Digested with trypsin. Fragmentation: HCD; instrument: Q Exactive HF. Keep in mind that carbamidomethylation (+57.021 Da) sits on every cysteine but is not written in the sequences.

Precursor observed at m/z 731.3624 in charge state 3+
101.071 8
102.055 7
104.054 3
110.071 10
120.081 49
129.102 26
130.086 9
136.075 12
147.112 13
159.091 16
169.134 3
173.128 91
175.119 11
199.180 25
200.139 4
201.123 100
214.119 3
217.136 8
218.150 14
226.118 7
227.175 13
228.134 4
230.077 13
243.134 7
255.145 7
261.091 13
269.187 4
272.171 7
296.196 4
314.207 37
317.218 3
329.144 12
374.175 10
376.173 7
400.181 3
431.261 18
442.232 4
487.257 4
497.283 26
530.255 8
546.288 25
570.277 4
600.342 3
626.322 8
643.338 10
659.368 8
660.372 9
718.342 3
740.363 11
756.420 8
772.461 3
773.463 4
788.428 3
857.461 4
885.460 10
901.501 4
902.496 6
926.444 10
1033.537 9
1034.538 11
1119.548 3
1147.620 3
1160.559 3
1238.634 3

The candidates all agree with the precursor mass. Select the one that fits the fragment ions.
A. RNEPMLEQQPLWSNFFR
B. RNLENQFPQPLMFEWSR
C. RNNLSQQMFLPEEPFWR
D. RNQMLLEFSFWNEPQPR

D = RNQMLLEFSFWNEPQPR.

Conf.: 99%
Annotated peaks:
101.071 immonium Q
102.055 immonium E
104.054 immonium M
120.081 immonium F
159.091 immonium W
175.119 y1
255.145 y2-NH3
272.171 y2
487.257 int MLLE
497.283 y4
530.255 b4
626.322 y5
643.338 b5
718.342 b11-NH3 2+
740.363 y6
756.420 b6
857.461 a7
885.460 b7
926.444 y7
1119.548 b9
1160.559 y9